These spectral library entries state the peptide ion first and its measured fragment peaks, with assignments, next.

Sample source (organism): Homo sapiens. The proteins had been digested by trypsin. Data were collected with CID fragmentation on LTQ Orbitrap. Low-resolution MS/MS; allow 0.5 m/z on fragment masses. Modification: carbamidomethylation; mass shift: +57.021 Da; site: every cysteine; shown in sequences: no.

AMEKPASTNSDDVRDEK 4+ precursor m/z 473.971
-----
240.2 (3);
274.2 (5);
276.1 (4) <y2>;
323.9 (14) <y5^2>;
383.3 (3);
400.0 (2);
415.4 (3);
417.4 (2);
429.4 (6);
437.5 (2);
438.6 (5);
446.5 (4);
452.0 (2);
455.7 (3);
456.4 (9);
457.4 (8);
458.6 (4);
460.8 (3);
462.5 (9);
465.2 (100);
465.8 (11) <b9^2>;
468.3 (4);
515.8 (3);
528.8 (4);
534.6 (3);
539.5 (7);
540.2 (5);
552.7 (6);
558.6 (33);
564.6 (46) <y15^3>;
598.5 (3);
602.2 (2);
607.0 (4);
608.2 (5);
615.9 (3);
623.7 (3);
624.7 (3);
711.6 (5);
712.3 (3);
717.7 (6)
-----
Assignment confidence: very high